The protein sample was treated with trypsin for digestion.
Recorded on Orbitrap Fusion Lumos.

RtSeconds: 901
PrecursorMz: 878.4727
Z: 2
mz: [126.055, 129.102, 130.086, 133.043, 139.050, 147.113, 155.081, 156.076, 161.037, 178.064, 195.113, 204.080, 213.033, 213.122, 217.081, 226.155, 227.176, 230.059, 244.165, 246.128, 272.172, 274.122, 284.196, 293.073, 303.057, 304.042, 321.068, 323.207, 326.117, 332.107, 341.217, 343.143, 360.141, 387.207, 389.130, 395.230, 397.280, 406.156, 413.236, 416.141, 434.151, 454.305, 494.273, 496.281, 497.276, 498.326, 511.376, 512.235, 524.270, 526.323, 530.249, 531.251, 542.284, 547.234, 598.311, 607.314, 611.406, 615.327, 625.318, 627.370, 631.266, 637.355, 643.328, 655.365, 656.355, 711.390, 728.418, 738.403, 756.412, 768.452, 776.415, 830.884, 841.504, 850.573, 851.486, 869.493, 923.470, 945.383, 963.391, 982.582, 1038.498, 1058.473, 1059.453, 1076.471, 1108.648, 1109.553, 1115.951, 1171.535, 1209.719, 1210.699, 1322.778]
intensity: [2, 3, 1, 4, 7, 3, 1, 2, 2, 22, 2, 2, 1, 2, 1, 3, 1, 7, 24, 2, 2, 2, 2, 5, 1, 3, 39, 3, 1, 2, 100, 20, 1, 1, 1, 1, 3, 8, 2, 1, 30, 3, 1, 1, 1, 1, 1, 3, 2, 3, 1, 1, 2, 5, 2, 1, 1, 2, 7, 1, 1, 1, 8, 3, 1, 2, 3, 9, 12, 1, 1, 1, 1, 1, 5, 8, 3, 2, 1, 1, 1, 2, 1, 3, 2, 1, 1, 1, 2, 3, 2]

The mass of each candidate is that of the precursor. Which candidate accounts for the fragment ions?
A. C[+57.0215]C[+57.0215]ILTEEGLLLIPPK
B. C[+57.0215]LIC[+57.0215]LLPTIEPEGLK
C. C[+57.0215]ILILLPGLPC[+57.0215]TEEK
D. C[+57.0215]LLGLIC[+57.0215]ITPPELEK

It's A: C[+57.0215]C[+57.0215]ILTEEGLLLIPPK. The number of matched b and y ions is 13 for A, 5 for B, 3 for C and 4 for D.

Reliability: high
Fragment assignments: 341.22 = y3 | 321.07 = b2 | 434.15 = b3 | 244.17 = y2 | 406.16 = a3 | 547.23 = b4 | 293.07 = a2 | 133.04 = a1 | 147.11 = y1 | 1076.47 = b9 | 129.10 = y1-H2O | 226.16 = y2-H2O | 397.28 = y7++ | 454.31 = y4 | 323.21 = y3-H2O | 274.12 = int C[+57.0215]I | 284.20 = int GLL | 246.13 = int C[+57.0215]I-CO | 195.11 = int PP | 413.24 = int EGLL | 1108.65 = y10 | 1322.78 = y12 | 945.38 = b8-H2O | 130.09 = y1-NH3 | 387.21 = int C[+57.0215]IL | 1171.54 = b10-H2O | 416.14 = b3-H2O | 303.06 = b2-H2O | 360.14 = int TEE | 963.39 = b8 | 227.18 = int IL | 850.57 = y8